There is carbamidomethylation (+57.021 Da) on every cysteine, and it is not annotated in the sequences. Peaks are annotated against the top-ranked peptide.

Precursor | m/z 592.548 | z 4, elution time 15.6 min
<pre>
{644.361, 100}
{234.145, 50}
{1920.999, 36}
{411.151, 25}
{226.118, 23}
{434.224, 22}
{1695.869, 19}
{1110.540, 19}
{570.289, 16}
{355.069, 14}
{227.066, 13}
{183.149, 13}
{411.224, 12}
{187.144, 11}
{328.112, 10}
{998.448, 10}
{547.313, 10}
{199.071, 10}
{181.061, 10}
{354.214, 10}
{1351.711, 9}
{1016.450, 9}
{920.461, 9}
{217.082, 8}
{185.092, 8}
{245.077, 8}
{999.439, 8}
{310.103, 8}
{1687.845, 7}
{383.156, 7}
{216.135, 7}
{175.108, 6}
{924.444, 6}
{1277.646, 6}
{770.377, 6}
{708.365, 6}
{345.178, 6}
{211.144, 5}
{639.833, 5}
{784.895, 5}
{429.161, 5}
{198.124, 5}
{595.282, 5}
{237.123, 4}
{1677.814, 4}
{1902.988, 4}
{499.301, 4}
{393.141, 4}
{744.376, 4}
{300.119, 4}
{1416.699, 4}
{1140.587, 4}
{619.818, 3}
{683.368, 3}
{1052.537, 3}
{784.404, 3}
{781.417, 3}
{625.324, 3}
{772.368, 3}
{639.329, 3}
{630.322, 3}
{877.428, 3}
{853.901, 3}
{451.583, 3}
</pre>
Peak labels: PI-CO internal at 183.149; PQ-CO internal at 198.124; PI internal at 211.144; y(2)-H2O at 216.135; a(2) at 217.082; PQ internal at 226.118; b(2)-H2O at 227.066; y(2) at 234.145; b(2) at 245.077; b(3)-H2O at 328.112; y(3)-H2O at 345.178; PQK internal at 354.214; PIAE internal at 411.224; b(4)-H2O at 429.161; y(4) at 434.224; y(5) at 547.313; PQKTD internal at 570.289; y(11)(2+) at 619.818; y(6) at 644.361; PQKTDL internal at 683.368; y(19)(3+) at 708.365; y(7) at 781.417; y(14)(2+) at 784.404; b(15)-NH3(2+) at 853.901; b(9)-H2O at 998.448; b(9) at 1016.450; y(10) at 1110.540; y(12) at 1351.711; y(15) at 1695.869; y(17)-H2O at 1902.988; y(17) at 1920.999
ID: EDTTPQKTDLKEEAHPIAESK [very strong]
PTMs: none
Molecular formula: C100H163N27O39
Bond coverage: 12 of 20
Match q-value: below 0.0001
Measured neutral mass: 2366.163 Da
Order taken from the database: E1-D2, P5-Q6, T8-D9, E12-A14, A18-E19, S20-K21

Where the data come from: Origin (species): Sordaria macrospora. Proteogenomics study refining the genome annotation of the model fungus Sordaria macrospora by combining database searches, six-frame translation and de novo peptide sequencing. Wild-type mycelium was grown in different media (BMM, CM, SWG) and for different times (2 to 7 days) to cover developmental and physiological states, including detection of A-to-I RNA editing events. The digest was prepared with trypsin.